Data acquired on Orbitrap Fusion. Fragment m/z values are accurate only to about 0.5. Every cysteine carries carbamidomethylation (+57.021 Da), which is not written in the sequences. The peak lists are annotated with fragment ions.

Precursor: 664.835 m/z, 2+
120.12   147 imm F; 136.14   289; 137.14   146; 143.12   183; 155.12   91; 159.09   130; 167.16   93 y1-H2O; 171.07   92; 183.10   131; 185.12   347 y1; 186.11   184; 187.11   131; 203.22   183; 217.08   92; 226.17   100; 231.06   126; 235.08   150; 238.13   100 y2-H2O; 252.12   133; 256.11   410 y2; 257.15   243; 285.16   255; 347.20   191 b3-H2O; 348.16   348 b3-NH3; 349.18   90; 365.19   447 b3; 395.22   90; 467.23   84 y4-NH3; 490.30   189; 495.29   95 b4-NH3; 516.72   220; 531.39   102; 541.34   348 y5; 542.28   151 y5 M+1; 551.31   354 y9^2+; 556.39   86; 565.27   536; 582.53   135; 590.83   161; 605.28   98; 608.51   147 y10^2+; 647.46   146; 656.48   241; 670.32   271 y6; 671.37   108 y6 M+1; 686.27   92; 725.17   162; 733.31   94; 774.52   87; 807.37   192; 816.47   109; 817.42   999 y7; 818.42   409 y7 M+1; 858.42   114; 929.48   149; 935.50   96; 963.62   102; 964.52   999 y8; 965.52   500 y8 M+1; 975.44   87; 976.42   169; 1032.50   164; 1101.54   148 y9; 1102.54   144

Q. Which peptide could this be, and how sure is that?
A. LNHFFEGVEAR[+10.0083], very high

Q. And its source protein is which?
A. Exocyst complex component 1 (EXOC1, Q9NV70), residues 778 to 788.

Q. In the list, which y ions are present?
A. y1, y2, y5, y6, y7, y8, y9 and y10.